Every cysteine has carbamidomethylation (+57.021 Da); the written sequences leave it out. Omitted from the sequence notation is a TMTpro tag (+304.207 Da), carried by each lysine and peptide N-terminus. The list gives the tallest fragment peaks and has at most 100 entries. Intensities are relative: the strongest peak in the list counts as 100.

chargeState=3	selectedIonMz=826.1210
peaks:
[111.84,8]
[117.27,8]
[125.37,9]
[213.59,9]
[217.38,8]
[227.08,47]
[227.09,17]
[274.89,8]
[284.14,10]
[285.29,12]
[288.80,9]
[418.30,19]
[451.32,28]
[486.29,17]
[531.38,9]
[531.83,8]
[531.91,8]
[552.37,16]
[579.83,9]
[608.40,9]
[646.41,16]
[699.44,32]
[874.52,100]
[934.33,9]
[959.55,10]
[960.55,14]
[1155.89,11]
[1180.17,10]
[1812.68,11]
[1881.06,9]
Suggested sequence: LIDIDPWM(+15.99)VNPYFTK
Match confidence: 99%
Calculated monoisotopic mass: 2475.3369 Da
Ions assigned: 451.32: y1 | 552.37: y2 | 699.44: y3 | 959.55: y5 | 418.30: b1 | 531.38: b2 | 646.41: b3 | 874.52: b5 | 284.14: internal-PW

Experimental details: Enzyme used for proteolysis: trypsin. What were the spectra measured on? Orbitrap Exploris 480. Fragment peaks have been charge-reduced to 1+ wherever their charge could be determined.